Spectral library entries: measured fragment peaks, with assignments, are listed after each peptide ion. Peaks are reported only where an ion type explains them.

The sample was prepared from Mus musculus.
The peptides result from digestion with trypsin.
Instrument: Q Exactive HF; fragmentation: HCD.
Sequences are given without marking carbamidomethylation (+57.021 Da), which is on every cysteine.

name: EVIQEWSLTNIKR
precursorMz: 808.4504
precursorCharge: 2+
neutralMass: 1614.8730
peaks:
  158.093: 14  # y1-NH3+
  159.092: 16  # immonium W
  175.119: 73  # y1+
  201.124: 100  # a2+
  211.108: 23  # b2-H2O+
  229.119: 90  # b2+
  303.215: 14  # y2+
  324.191: 14  # b3-H2O+
  342.203: 11  # b3+
  371.193: 18  # int(IQE)
  416.298: 12  # y3+
  631.389: 20  # y5+
  744.474: 18  # y6+
  831.505: 60  # y7+
  1017.588: 58  # y8+
  1146.625: 35  # y9+
How sure: high, 99%